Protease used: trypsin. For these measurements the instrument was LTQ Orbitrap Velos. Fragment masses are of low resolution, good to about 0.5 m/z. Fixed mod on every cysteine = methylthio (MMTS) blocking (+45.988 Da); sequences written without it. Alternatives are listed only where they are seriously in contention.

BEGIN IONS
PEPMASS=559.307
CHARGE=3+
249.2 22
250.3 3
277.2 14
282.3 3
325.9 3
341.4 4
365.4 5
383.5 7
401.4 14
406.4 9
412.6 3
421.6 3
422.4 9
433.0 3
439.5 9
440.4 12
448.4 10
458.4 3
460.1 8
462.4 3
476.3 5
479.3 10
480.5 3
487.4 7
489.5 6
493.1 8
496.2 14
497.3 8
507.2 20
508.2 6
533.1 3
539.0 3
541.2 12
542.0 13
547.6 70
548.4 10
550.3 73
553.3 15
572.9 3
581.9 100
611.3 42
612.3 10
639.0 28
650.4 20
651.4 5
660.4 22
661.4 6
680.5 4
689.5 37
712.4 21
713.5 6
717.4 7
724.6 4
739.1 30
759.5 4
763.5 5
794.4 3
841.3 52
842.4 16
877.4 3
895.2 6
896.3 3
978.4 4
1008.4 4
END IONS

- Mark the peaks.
  y4 487.4
y5 650.4
y6 763.5
y7^2+ 433.0
y8 978.4
y10^2+ 581.9
y11^2+ 639.0
y12^2+ 689.5
y13^2+ 739.1
y13^3+ 493.1
b6 611.3
b5-18 496.2
b8-18 794.4
b9-18^2+ 448.4
parent-18^3+ 553.3
b6 iso1 612.3
y5 iso1 651.4

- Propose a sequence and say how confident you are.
  QAVTNPSNTLYAIKR
Probability correct: 99%

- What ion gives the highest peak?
  You are looking at y10^2+ at m/z 581.9, which corresponds to the last 10 residues (PSNTLYAIKR), charge 2+.